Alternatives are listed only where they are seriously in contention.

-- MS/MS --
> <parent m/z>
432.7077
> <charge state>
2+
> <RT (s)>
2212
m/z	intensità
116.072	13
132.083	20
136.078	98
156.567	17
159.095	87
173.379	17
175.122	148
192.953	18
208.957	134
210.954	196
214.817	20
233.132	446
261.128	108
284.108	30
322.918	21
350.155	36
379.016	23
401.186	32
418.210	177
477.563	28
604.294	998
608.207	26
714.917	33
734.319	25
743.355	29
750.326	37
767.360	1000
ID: PYWNER
Probability correct: 0.95
Modified residues: none | Theoretical neutral mass: 863.3926 Da | Precursor mass error: +9.5 ppm | Intensity explained: 82% | Bonds covered: 4 of 5 | Protein's organism: Homo sapiens | Measured neutral mass: 863.401 Da
Matched peaks:
136.078,immonium Y
159.095,immonium W
175.122,y1
233.132,a2
261.128,b2
350.155,internal-YW
401.186,y3-NH3
418.210,y3
604.294,y4
767.360,y5

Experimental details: Sample organism: Homo sapiens. Fragmentation mode: HCD.